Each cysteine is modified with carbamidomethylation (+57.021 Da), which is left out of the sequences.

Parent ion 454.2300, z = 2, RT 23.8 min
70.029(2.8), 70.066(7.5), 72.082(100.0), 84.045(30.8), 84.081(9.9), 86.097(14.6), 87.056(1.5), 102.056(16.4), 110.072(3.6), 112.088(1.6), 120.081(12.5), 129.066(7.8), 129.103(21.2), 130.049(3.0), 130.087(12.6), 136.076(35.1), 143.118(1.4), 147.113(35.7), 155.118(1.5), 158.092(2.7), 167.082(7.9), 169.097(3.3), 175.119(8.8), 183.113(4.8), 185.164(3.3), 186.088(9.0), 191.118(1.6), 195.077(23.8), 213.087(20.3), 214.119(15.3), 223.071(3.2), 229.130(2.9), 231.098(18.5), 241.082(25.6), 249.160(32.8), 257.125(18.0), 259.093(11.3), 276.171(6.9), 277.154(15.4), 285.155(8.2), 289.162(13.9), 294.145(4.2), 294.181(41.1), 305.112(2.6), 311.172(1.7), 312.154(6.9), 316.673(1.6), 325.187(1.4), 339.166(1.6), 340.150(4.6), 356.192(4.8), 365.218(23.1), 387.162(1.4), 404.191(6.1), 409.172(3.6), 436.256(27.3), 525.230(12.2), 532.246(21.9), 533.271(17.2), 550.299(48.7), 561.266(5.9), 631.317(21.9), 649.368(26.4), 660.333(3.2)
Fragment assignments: {"147.113": "y1", "294.181": "y2", "365.218": "y3", "436.256": "y4", "550.299": "y5", "649.368": "y6", "325.187": "y6++", "259.093": "b2", "129.103": "y1-H2O", "130.087": "y1-NH3", "276.171": "y2-H2O", "277.154": "y2-NH3", "533.271": "y5-NH3", "316.673": "y6-NH3++", "241.082": "b2-H2O", "340.150": "b3-H2O", "525.230": "b5-H2O", "102.056": "a1", "231.098": "a2", "158.092": "int. NA-CO", "186.088": "int. NA", "214.119": "int. VN", "257.125": "int. NAA", "285.155": "int. VNA", "356.192": "int. VNAA", "404.191": "int. NAAF", "72.082": "imm. V", "84.045": "imm. E-H2O", "84.081": "imm. K-NH3", "87.056": "imm. N", "120.081": "imm. F"}
Proposed peptide: EEVNAAFK (0.99)
Monoisotopic mass: 906.4447 Da
Error: +0.8 ppm
Backbone bonds with an ion: 6 of 7
Protein match: Glyceraldehyde-3-phosphate dehydrogenase A (gapA, Q0RH05)
Neutral mass: 906.445 Da
Order not shown by the fragments: none

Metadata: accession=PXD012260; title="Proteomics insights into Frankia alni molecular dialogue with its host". Organism of origin: Frankia alni ACN14a. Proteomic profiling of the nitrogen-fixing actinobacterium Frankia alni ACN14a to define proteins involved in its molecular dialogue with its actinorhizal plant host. Conditions of this sample: strain: ACN14a. Digestion protease: trypsin. Spectrometer: Q Exactive.